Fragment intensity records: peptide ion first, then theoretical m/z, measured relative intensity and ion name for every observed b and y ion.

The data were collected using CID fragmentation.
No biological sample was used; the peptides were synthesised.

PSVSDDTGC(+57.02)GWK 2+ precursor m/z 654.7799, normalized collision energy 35
185.092 = 3 b2
284.160 = 11 b3
333.192 = 5 y2
354.660 = 7 y6++
371.193 = 7 b4
390.214 = 12 y3
486.219 = 28 b5
513.203 = 3 y9++
550.244 = 5 y4
562.737 = 8 y10++
601.246 = 29 b6
606.253 = 33 y11++
607.266 = 21 y5
702.294 = 4 b7
708.313 = 47 y6
759.316 = 1 b8
823.340 = 94 y7
919.346 = 3 b9
938.367 = 41 y8
976.368 = 3 b10
1025.399 = 100 y9
1124.468 = 49 y10
1162.447 = 4 b11
1211.500 = 30 y11

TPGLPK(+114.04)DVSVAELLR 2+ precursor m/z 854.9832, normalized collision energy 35
369.213 = 3 b4
401.287 = 2 y3
530.330 = 1 y4
554.803 = 2 b10++
601.367 = 4 y5
670.880 = 100 y11++
700.435 = 2 y6
708.404 = 2 b6
727.422 = 4 y12++
755.933 = 9 y13++
787.467 = 5 y7
804.459 = 6 y14++
823.431 = 3 b7
886.536 = 4 y8
922.499 = 2 b8
1001.563 = 5 y9
1108.600 = 1 b10
1243.700 = 1 y10
1340.753 = 18 y11

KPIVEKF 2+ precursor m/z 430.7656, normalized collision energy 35
166.086 = 33 y1
226.155 = 12 b2
284.179 = 3 b5++
294.181 = 15 y2
318.192 = 3 y5++
339.239 = 20 b3
348.226 = 10 b6++
366.718 = 45 y6++
438.307 = 11 b4
522.292 = 17 y4
567.350 = 53 b5
635.376 = 22 y5
695.445 = 51 b6
732.429 = 100 y6